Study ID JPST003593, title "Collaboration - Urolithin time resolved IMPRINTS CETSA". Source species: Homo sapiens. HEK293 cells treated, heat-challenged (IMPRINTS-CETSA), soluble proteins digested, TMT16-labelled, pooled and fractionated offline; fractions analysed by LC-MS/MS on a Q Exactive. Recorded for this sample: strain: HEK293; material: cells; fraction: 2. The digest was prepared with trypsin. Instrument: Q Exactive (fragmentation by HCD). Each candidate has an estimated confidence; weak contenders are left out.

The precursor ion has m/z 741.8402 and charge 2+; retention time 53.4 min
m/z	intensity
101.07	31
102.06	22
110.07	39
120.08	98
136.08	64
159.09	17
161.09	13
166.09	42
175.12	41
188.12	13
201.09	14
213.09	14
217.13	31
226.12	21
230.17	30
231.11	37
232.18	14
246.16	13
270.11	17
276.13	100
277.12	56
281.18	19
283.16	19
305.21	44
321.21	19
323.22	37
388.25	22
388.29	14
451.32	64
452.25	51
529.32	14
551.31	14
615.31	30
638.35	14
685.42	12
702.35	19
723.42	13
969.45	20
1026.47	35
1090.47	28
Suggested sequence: [+304.2071]-M[+15.9949]YSTDDGVQF, almost certain
Mods: a TMTpro tag on the N-terminus and oxidation on M1
Molecular formula: C58[13C]7H96N12[15N]2O23S
Mass error: -0.7 ppm
Cleavages seen: 5 of 9
Protein match: 116 kDa U5 small nuclear ribonucleoprotein component (EFTUD2, Q15029)
Location: 481-490
Order taken from the database: T4-G7, V8-Q9
Assignments: y1 = 166.09 | b1 = 452.25 | b2 = 615.31 | b3 = 702.35 | b7 = 1090.47 | y2-H2O = 276.13 | y2-NH3 = 277.12 | b2-CH4SO = 551.31 | b3-CH4SO = 638.35 | b6-CH4SO = 969.45 | b7-CH4SO = 1026.47 | immonium Q = 101.07 | immonium F = 120.08 | immonium Y = 136.08 | whole tag = 305.21